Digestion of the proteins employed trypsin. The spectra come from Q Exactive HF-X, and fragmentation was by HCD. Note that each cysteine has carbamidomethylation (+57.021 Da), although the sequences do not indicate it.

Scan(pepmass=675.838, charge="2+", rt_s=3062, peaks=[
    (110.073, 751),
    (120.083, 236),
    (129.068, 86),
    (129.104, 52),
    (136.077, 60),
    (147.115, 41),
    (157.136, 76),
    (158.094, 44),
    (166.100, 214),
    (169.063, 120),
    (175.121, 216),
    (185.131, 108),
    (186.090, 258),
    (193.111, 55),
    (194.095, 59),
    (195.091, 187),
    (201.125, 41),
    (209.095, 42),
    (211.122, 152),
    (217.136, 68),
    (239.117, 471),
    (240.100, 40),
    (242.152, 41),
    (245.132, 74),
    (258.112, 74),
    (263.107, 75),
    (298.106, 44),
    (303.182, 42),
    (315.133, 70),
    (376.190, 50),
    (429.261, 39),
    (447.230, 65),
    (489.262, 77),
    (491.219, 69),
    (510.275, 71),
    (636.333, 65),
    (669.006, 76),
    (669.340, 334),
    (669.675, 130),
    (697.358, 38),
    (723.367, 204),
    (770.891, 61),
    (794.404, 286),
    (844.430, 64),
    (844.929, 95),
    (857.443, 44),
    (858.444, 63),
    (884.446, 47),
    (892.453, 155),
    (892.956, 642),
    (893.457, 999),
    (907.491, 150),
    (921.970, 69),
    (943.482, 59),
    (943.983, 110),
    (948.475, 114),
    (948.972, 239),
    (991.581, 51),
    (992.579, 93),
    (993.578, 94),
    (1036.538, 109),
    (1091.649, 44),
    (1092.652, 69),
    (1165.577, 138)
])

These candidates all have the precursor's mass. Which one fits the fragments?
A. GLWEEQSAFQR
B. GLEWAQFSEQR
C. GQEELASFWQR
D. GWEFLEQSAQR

Choice C, GQEELASFWQR. The b and y ions that match come to 2 for A, 2 for B, 11 for C and 2 for D.

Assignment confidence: secure
Fragment ions: 175.121 = y1 | 303.182 = y2 | 489.262 = y3 | 636.333 = y4 | 723.367 = y5 | 794.404 = y6 | 907.491 = y7 | 1036.538 = y8 | 1165.577 = y9 | 186.090 = b2 | 315.133 = b3 | 169.063 = b2-NH3 | 298.106 = b3-NH3 | 158.094 = a2 | 120.083 = imm(F)